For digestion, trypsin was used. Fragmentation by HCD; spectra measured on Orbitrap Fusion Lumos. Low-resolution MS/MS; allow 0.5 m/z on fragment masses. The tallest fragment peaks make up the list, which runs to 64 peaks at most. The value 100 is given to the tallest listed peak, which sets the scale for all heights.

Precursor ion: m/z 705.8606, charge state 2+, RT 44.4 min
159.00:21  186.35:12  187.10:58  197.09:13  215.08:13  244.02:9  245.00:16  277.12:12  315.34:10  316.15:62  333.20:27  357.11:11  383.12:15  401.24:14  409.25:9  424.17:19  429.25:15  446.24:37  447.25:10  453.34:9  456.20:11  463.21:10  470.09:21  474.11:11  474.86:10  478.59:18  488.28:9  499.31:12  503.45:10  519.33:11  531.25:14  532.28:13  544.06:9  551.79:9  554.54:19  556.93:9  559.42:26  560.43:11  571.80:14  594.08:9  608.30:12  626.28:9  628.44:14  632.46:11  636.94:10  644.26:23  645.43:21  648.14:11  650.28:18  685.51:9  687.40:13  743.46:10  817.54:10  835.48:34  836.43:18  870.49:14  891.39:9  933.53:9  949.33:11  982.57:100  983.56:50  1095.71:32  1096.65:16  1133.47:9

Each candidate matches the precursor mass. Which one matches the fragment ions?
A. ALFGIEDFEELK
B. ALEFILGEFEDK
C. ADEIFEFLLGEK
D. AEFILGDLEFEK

ADEIFEFLLGEK, listed as C. For the b and y ions, the match counts are 0 for A, 1 for B, 9 for C and 2 for D.

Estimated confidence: very strong, 99%
Interpreted peaks: b(2) (187.10), b(3) (316.15), y(3) (333.20), a(4) (401.24), b(4) (429.25), y(4) (446.24), y(4) 13C (447.25), y(5) (559.42), y(5) 13C (560.43), b(6)-H2O (687.40), y(7) (835.48), y(7) 13C (836.43), y(8) (982.57), y(8) 13C (983.56), y(9) (1095.71), y(9) 13C (1096.65)